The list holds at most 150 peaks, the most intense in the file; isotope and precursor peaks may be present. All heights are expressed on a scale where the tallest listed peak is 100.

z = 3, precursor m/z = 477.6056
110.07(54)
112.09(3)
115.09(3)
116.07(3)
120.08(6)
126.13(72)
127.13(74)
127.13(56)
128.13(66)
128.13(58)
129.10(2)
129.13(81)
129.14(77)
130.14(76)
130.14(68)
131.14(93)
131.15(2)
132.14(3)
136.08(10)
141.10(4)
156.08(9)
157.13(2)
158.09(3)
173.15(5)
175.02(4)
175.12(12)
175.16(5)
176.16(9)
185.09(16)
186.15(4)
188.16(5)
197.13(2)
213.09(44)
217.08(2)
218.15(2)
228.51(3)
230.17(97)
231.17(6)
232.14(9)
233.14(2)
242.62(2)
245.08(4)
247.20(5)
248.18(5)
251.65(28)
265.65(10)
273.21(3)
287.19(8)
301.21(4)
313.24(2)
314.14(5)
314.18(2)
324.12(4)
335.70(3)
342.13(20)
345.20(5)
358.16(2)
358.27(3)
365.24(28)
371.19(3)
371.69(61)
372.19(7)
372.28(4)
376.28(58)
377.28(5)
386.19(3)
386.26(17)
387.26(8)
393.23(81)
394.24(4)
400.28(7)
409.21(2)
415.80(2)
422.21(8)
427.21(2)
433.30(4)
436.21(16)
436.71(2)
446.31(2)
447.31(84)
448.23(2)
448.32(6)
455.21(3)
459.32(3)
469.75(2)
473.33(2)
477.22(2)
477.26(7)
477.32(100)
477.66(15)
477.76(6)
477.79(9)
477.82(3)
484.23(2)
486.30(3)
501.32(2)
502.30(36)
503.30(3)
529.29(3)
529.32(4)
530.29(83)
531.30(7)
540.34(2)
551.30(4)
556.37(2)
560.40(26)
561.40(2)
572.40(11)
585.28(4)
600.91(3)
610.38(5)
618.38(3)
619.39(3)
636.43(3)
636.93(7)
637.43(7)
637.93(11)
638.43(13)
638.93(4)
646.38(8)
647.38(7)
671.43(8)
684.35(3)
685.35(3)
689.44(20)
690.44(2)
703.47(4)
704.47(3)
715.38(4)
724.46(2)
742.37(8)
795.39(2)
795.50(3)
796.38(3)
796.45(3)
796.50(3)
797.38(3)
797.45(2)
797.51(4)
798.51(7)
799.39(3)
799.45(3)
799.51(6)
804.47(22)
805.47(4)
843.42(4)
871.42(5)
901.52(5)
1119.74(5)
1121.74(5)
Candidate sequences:
* [TMT6plex]-YHPDELAK[TMT6plex] (0.99)
Modified residues: a TMT 6/10/11-plex tag on the N-terminus and a TMT 6/10/11-plex tag on K8
Elemental formula: C60[13C]8H105N13[15N]2O18
Theoretical neutral mass: 1429.7971 Da
Matched intensity: 74%
Backbone bonds with an ion: 7 of 7
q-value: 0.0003
Protein's organism: Saccharomyces cerevisiae
Observed mass: 1429.795 Da
Assigned peaks: {"376.28": "y1 +K[TMT6plex]", "447.31": "y2 +A", "560.40": "y3 +L", "689.44": "y4 +E", "804.47": "y5 +D", "901.52": "y6 +P", "393.23": "b1 +[TMT6plex]-Y", "530.29": "b2 +H", "265.65": "b2²⁺", "314.18": "b3²⁺ +P", "742.37": "b4 +D", "371.69": "b4²⁺", "871.42": "b5 +E", "436.21": "b5²⁺", "358.27": "y1-H2O", "671.43": "y4-H2O", "427.21": "b5-H2O²⁺", "365.24": "a1", "502.30": "a2", "843.42": "a5", "185.09": "internal PD-CO", "213.09": "internal PD", "217.08": "internal DE-CO", "245.08": "internal DE", "324.12": "internal PDE-H2O", "342.13": "internal PDE", "358.16": "internal DEL", "455.21": "internal PDEL", "110.07": "H immonium", "136.08": "Y immonium", "230.17": "tag ion", "126.13": "tag reporter", "127.13": "tag reporter", "127.13": "tag reporter", "128.13": "tag reporter", "128.13": "tag reporter", "129.13": "tag reporter", "129.14": "tag reporter", "130.14": "tag reporter", "130.14": "tag reporter", "131.14": "tag reporter", "131.15": "tag reporter", "132.14": "tag reporter+i", "231.17": "tag ion+i", "372.19": "b4²⁺+i", "377.28": "y1+i", "394.24": "b1+i", "436.71": "b5²⁺+i", "448.32": "y2+i", "503.30": "a2+i", "531.30": "b2+i", "561.40": "y3+i", "690.44": "y4+i", "805.47": "y5+i"}

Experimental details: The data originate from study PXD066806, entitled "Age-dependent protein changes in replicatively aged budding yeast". The sample was prepared from Saccharomyces cerevisiae. Sample details: strain: BY4743 (diploid); material: isolated nuclei. Digestion: trypsin. The measurements were made on Q Exactive.